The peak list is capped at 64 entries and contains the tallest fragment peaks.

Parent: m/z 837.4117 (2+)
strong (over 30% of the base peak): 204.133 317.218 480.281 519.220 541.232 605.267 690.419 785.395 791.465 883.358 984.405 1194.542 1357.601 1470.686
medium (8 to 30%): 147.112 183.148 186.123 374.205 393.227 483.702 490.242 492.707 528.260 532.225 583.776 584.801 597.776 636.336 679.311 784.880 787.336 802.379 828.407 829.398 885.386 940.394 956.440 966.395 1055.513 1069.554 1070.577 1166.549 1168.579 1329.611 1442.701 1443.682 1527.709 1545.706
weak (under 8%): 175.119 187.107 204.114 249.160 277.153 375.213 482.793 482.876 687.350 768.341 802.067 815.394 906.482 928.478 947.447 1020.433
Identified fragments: 147.11 = y1 +K; 204.13 = y2 +G; 317.22 = y3 +L; 480.28 = y4 +Y; 690.42 = y6 +PI; 791.47 = y7 +T; 1069.55 = y9 +YD; 375.21 = b3 +AFR; 490.24 = b4 +D; 605.27 = b5 +D; 883.36 = b7 +YD; 984.41 = b8 +T; 492.71 = b8(2+); 541.23 = b9(2+) +P; 1194.54 = b10 +I; 597.78 = b10(2+); 1357.60 = b11 +Y; 679.31 = b11(2+); 1470.69 = b12 +L; 1527.71 = b13 +G; 186.12 = y2-H2O; 187.11 = y2-NH3; 966.40 = b8-H2O; 483.70 = b8-H2O(2+); 532.23 = b9-H2O(2+); 1166.55 = a10; 1329.61 = a11; 1442.70 = a12; 828.41 = parent-H2O(2+); 249.16 = int. IY-CO; 277.15 = int. IY; 374.21 = int. PIY
Candidate sequences:
- AFRDDYDTPIYLGK, probability 99%
Mods: none
Elemental formula: C77H112N18O24
Explained intensity: 74%
Measured neutral mass: 1672.809 Da

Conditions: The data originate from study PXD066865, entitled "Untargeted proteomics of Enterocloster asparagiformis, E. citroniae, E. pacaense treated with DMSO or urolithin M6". Sample details: material: cell lysate; treatment: vehicle (DMSO); time: 4 h. Digestion protease: trypsin. Acquisition was done on Orbitrap Fusion.